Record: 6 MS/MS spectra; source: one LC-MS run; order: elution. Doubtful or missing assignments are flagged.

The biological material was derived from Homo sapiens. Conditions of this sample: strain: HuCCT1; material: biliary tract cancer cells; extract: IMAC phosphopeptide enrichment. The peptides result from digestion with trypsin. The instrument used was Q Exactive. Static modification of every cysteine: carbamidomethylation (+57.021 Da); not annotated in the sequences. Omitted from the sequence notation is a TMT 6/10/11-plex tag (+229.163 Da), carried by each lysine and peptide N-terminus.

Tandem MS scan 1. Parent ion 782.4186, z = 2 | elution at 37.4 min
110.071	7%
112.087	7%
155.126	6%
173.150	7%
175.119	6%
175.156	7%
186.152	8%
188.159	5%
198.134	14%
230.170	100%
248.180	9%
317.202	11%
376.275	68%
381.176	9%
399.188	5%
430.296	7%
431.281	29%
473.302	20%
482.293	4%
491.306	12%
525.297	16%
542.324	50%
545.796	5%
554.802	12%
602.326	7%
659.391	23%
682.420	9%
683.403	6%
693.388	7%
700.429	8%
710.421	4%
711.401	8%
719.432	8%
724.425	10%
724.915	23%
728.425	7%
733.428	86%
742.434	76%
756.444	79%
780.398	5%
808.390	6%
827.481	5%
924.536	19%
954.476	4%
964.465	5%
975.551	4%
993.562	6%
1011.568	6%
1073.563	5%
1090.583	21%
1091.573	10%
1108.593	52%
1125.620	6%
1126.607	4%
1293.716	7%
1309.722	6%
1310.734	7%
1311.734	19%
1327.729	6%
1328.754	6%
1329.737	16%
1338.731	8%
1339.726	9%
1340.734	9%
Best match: SRS(ph)PAPPADK
Confidence in the match: 0.99
Explained intensity: 52%
Species: Homo sapiens
Peak labels:
110.071	7% "?"
112.087	7% "imm R-NH3"
155.126	6% "?"
173.150	7% "?"
175.119	6% "?"
175.156	7% "?"
186.152	8% "?"
188.159	5% "?"
198.134	14% "?"
230.170	100% "intact tag"
248.180	9% "?"
317.202	11% "b1"
376.275	68% "y1"
381.176	9% "internal PPAD"
399.188	5% "?"
430.296	7% "?"
431.281	29% "?"
473.302	20% "b2"
482.293	4% "?"
491.306	12% "y2"
525.297	16% "?"
542.324	50% "b3-H3PO4"
545.796	5% "b9-H3PO4++"
554.802	12% "?"
602.326	7% "?"
659.391	23% "y4"
682.420	9% "?"
683.403	6% "?"
693.388	7% "?"
700.429	8% "?"
710.421	4% "b5-H3PO4"
711.401	8% "?"
719.432	8% "?"
724.425	10% "?"
724.915	23% "?"
728.425	7% "?"
733.428	86% "precursor-H3PO4++"
742.434	76% "?"
756.444	79% "y5"
780.398	5% "a5"
808.390	6% "b5"
827.481	5% "y6"
924.536	19% "y7"
954.476	4% "?"
964.465	5% "?"
975.551	4% "b8-H3PO4"
993.562	6% "y8-H3PO4"
1011.568	6% "?"
1073.563	5% "?"
1090.583	21% "b9-H3PO4"
1091.573	10% "?"
1108.593	52% "?"
1125.620	6% "?"
1126.607	4% "?"
1293.716	7% "?"
1309.722	6% "?"
1310.734	7% "?"
1311.734	19% "?"
1327.729	6% "?"
1328.754	6% "?"
1329.737	16% "?"
1338.731	8% "?"
1339.726	9% "?"
1340.734	9% "?"

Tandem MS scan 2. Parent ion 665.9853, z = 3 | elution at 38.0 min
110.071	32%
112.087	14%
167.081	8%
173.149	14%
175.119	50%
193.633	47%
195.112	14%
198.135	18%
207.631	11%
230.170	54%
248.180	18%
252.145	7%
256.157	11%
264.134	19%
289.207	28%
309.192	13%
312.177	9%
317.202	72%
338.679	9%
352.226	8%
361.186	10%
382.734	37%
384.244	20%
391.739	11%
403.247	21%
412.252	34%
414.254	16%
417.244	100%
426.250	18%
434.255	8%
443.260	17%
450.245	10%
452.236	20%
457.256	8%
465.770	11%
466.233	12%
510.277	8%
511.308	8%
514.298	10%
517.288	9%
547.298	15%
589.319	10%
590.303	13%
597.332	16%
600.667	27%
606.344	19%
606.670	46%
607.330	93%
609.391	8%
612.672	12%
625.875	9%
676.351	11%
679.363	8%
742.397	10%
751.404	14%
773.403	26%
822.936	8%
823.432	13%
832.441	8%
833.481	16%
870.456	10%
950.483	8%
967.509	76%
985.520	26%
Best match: SPPPRS(ph)PPPS(ph)PPTHR
Confidence in the match: 0.99
Explained intensity: 55%
Species: Homo sapiens
Peak labels:
110.071	32% "imm H"
112.087	14% "imm R-NH3"
167.081	8% "?"
173.149	14% "?"
175.119	50% "y1"
193.633	47% "?"
195.112	14% "internal PP"
198.135	18% "?"
207.631	11% "?"
230.170	54% "intact tag"
248.180	18% "?"
252.145	7% "?"
256.157	11% "?"
264.134	19% "?"
289.207	28% "a1"
309.192	13% "?"
312.177	9% "y2"
317.202	72% "b1"
338.679	9% "y6-H3PO4++"
352.226	8% "?"
361.186	10% "?"
382.734	37% "b5++"
384.244	20% "?"
391.739	11% "?"
403.247	21% "?"
412.252	34% "?"
414.254	16% "b2"
417.244	100% "b6-H3PO4++"
426.250	18% "?"
434.255	8% "?"
443.260	17% "?"
450.245	10% "?"
452.236	20% "?"
457.256	8% "?"
465.770	11% "b7-H3PO4++"
466.233	12% "b6++"
510.277	8% "y4"
511.308	8% "b3"
514.298	10% "b8-H3PO4++"
517.288	9% "?"
547.298	15% "?"
589.319	10% "y5-H2O"
590.303	13% "y5-NH3"
597.332	16% "?"
600.667	27% "?"
606.344	19% "?"
606.670	46% "?"
607.330	93% "y5"
609.391	8% "?"
612.672	12% "?"
625.875	9% "?"
676.351	11% "y6-H3PO4"
679.363	8% "?"
742.397	10% "?"
751.404	14% "?"
773.403	26% "y7-H3PO4"
822.936	8% "?"
823.432	13% "?"
832.441	8% "?"
833.481	16% "b6-H3PO4"
870.456	10% "y8-H3PO4"
950.483	8% "?"
967.509	76% "y9-H3PO4"
985.520	26% "?"

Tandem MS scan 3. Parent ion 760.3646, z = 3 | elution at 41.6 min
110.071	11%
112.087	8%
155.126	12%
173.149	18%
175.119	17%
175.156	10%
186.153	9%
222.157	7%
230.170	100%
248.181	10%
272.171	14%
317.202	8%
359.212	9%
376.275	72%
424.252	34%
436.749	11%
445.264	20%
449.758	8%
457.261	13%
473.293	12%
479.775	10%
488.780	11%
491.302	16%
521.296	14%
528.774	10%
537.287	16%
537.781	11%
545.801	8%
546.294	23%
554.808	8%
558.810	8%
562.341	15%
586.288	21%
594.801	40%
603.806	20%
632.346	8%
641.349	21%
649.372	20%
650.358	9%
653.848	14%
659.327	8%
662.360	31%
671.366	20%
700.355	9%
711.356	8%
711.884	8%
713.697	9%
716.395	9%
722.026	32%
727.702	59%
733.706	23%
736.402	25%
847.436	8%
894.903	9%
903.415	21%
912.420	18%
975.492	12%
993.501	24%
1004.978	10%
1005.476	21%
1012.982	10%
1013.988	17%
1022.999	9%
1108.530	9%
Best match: ERFARS(ph)DDEQSSADK
Confidence in the match: 0.98
Explained intensity: 48%
Species: Homo sapiens
Peak labels:
110.071	11% "?"
112.087	8% "imm R-NH3"
155.126	12% "?"
173.149	18% "?"
175.119	17% "?"
175.156	10% "?"
186.153	9% "?"
222.157	7% "?"
230.170	100% "intact tag"
248.181	10% "?"
272.171	14% "?"
317.202	8% "?"
359.212	9% "b1"
376.275	72% "y1"
424.252	34% "?"
436.749	11% "b5-NH3++"
445.264	20% "b5++"
449.758	8% "?"
457.261	13% "?"
473.293	12% "y2-H2O"
479.775	10% "b6-H3PO4++"
488.780	11% "?"
491.302	16% "y2"
521.296	14% "?"
528.774	10% "?"
537.287	16% "b7-H3PO4++"
537.781	11% "?"
545.801	8% "?"
546.294	23% "?"
554.808	8% "?"
558.810	8% "?"
562.341	15% "y3"
586.288	21% "?"
594.801	40% "b8-H3PO4++"
603.806	20% "?"
632.346	8% "y4-NH3"
641.349	21% "?"
649.372	20% "y4"
650.358	9% "?"
653.848	14% "?"
659.327	8% "b9-H3PO4++"
662.360	31% "?"
671.366	20% "?"
700.355	9% "?"
711.356	8% "?"
711.884	8% "?"
713.697	9% "?"
716.395	9% "b4-NH3"
722.026	32% "?"
727.702	59% "precursor-H3PO4+++"
733.706	23% "?"
736.402	25% "y5"
847.436	8% "y6-NH3"
894.903	9% "?"
903.415	21% "b14-H3PO4++"
912.420	18% "?"
975.492	12% "y7-H2O"
993.501	24% "y7"
1004.978	10% "?"
1005.476	21% "?"
1012.982	10% "?"
1013.988	17% "?"
1022.999	9% "?"
1108.530	9% "y8"

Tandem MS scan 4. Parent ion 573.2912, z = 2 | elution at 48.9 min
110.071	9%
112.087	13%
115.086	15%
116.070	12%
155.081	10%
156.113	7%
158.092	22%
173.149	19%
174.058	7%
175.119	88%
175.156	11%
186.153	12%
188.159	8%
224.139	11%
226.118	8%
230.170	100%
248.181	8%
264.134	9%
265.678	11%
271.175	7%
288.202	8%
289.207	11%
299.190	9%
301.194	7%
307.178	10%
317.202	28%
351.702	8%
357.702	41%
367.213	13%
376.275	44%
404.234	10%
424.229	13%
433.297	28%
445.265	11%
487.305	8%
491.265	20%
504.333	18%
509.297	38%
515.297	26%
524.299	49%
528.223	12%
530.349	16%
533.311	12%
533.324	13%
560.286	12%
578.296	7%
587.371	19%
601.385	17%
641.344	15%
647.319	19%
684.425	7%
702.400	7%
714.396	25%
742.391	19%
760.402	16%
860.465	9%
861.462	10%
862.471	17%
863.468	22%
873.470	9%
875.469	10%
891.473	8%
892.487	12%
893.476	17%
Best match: SSSSS(ph)LLR
Confidence in the match: 0.85
Other possibilities: SSSS(ph)SLLR, 0.15
Localization is not certain.
Explained intensity: 37%
Species: Homo sapiens
Peak labels (first sequence):
110.071	9% "?"
112.087	13% "imm R-NH3"
115.086	15% "?"
116.070	12% "?"
155.081	10% "?"
156.113	7% "?"
158.092	22% "y1-NH3"
173.149	19% "?"
174.058	7% "?"
175.119	88% "y1"
175.156	11% "?"
186.153	12% "?"
188.159	8% "?"
224.139	11% "?"
226.118	8% "?"
230.170	100% "intact tag"
248.181	8% "?"
264.134	9% "?"
265.678	11% "?"
271.175	7% "y2-NH3"
288.202	8% "y2"
289.207	11% "a1"
299.190	9% "?"
301.194	7% "?"
307.178	10% "?"
317.202	28% "b1"
351.702	8% "?"
357.702	41% "?"
367.213	13% "?"
376.275	44% "?"
404.234	10% "b2"
424.229	13% "?"
433.297	28% "?"
445.265	11% "?"
487.305	8% "?"
491.265	20% "b3"
504.333	18% "?"
509.297	38% "?"
515.297	26% "?"
524.299	49% "precursor-H3PO4++"
528.223	12% "?"
530.349	16% "?"
533.311	12% "?"
533.324	13% "?"
560.286	12% "b4-H2O"
578.296	7% "b4"
587.371	19% "?"
601.385	17% "?"
641.344	15% "?"
647.319	19% "b5-H3PO4"
684.425	7% "?"
702.400	7% "?"
714.396	25% "?"
742.391	19% "?"
760.402	16% "b6-H3PO4"
860.465	9% "?"
861.462	10% "?"
862.471	17% "?"
863.468	22% "?"
873.470	9% "?"
875.469	10% "?"
891.473	8% "?"
892.487	12% "?"
893.476	17% "?"

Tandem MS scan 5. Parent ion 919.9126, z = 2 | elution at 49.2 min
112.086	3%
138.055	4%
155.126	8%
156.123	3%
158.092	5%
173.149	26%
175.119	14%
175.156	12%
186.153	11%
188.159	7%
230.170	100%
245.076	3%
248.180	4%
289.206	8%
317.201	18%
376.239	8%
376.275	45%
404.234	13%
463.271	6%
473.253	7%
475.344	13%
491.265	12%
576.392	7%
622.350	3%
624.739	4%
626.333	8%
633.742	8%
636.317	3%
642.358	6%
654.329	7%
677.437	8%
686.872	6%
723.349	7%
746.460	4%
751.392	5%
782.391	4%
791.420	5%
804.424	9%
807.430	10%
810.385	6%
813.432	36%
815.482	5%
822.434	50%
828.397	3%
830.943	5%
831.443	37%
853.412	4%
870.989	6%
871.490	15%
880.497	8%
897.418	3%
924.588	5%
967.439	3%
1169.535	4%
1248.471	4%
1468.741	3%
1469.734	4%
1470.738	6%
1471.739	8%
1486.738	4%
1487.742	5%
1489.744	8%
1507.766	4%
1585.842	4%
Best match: SSSYSSS(ph)S(ph)TTVK
Confidence in the match: 0.45
Other possibilities: SSSYS(ph)SSS(ph)TTVK, 0.35; SSSYSS(ph)SS(ph)TTVK, 0.10
Localization is not certain.
Species: Homo sapiens
Peak labels (first sequence):
112.086	3% "?"
138.055	4% "?"
155.126	8% "?"
156.123	3% "?"
158.092	5% "?"
173.149	26% "?"
175.119	14% "?"
175.156	12% "?"
186.153	11% "?"
188.159	7% "?"
230.170	100% "intact tag"
245.076	3% "?"
248.180	4% "?"
289.206	8% "a1"
317.201	18% "b1"
376.239	8% "a2"
376.275	45% "y1"
404.234	13% "b2"
463.271	6% "a3"
473.253	7% "b3-H2O"
475.344	13% "y2"
491.265	12% "b3"
576.392	7% "y3"
622.350	3% "?"
624.739	4% "?"
626.333	8% "a4"
633.742	8% "?"
636.317	3% "b4-H2O"
642.358	6% "?"
654.329	7% "b4"
677.437	8% "y4"
686.872	6% "?"
723.349	7% "b5-H2O"
746.460	4% "y5-H3PO4"
751.392	5% "?"
782.391	4% "?"
791.420	5% "?"
804.424	9% "?"
807.430	10% "?"
810.385	6% "b6-H2O"
813.432	36% "?"
815.482	5% "?"
822.434	50% "?"
828.397	3% "b6"
830.943	5% "?"
831.443	37% "?"
853.412	4% "?"
870.989	6% "?"
871.490	15% "?"
880.497	8% "?"
897.418	3% "b7-H3PO4"
924.588	5% "?"
967.439	3% "?"
1169.535	4% "?"
1248.471	4% "?"
1468.741	3% "?"
1469.734	4% "?"
1470.738	6% "?"
1471.739	8% "?"
1486.738	4% "?"
1487.742	5% "?"
1489.744	8% "?"
1507.766	4% "?"
1585.842	4% "?"

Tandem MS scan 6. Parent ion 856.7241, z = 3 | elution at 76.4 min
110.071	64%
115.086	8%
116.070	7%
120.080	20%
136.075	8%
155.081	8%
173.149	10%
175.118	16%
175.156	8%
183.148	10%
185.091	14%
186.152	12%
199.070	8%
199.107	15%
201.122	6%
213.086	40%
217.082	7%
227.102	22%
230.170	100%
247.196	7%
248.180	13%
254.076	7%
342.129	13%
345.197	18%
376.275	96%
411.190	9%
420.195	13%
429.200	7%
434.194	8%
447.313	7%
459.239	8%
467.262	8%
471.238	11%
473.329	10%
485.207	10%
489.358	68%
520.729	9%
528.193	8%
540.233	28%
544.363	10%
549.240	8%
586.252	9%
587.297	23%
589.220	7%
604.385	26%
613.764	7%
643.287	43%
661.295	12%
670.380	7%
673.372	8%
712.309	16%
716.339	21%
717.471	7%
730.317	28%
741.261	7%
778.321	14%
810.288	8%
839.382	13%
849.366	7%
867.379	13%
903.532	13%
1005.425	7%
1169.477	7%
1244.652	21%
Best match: DGS(ph)GDSHPDFPEDADIDLK
Confidence in the match: 0.98
Explained intensity: 66%
Species: Homo sapiens
Peak labels:
110.071	64% "imm H"
115.086	8% "?"
116.070	7% "?"
120.080	20% "imm F"
136.075	8% "?"
155.081	8% "?"
173.149	10% "?"
175.118	16% "?"
175.156	8% "?"
183.148	10% "?"
185.091	14% "internal PD-CO"
186.152	12% "?"
199.070	8% "?"
199.107	15% "internal PE-CO"
201.122	6% "?"
213.086	40% "internal PD"
217.082	7% "?"
227.102	22% "internal PE"
230.170	100% "intact tag"
247.196	7% "?"
248.180	13% "?"
254.076	7% "?"
342.129	13% "internal PED"
345.197	18% "b1"
376.275	96% "y1"
411.190	9% "?"
420.195	13% "?"
429.200	7% "?"
434.194	8% "b7-H3PO4++"
447.313	7% "?"
459.239	8% "?"
467.262	8% "?"
471.238	11% "b3-H3PO4"
473.329	10% "?"
485.207	10% "?"
489.358	68% "y2"
520.729	9% "?"
528.193	8% "internal PEDAD"
540.233	28% "b9-H3PO4++"
544.363	10% "?"
549.240	8% "?"
586.252	9% "internal PDFPE"
587.297	23% "?"
589.220	7% "b9++"
604.385	26% "y3"
613.764	7% "b10-H3PO4++"
643.287	43% "b5-H3PO4"
661.295	12% "?"
670.380	7% "?"
673.372	8% "?"
712.309	16% "?"
716.339	21% "?"
717.471	7% "y4"
730.317	28% "b6-H3PO4"
741.261	7% "b5"
778.321	14% "?"
810.288	8% "b6-H2O"
839.382	13% "?"
849.366	7% "?"
867.379	13% "b7-H3PO4"
903.532	13% "y6"
1005.425	7% "?"
1169.477	7% "?"
1244.652	21% "y9"